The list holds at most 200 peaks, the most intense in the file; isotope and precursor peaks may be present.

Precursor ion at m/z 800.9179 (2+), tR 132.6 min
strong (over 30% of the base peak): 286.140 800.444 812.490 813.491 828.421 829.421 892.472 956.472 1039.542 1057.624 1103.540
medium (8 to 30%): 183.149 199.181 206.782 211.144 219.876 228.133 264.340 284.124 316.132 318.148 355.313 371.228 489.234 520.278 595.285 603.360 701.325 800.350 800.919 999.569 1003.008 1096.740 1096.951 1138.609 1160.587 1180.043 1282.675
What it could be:
1. GIDLVFGGGHVGLM[+15.9949]GR (low, 60%)
2. none of these (low, 40%)
Peak annotations: b3 (286.14) | parent^2+ (800.92) | y10-CH4SO (892.47) | y10 (956.47) | y11-CH4SO (1039.54) | y11 (1103.54) | y12-CH4SO (1138.61)

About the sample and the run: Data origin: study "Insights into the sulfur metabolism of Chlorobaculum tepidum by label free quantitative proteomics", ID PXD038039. The sample material stems from Chlorobaculum tepidum TLS. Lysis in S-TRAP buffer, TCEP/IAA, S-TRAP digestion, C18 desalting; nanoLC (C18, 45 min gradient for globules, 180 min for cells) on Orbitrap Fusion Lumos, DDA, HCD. Digestion: trypsin. Fragmentation technique: HCD.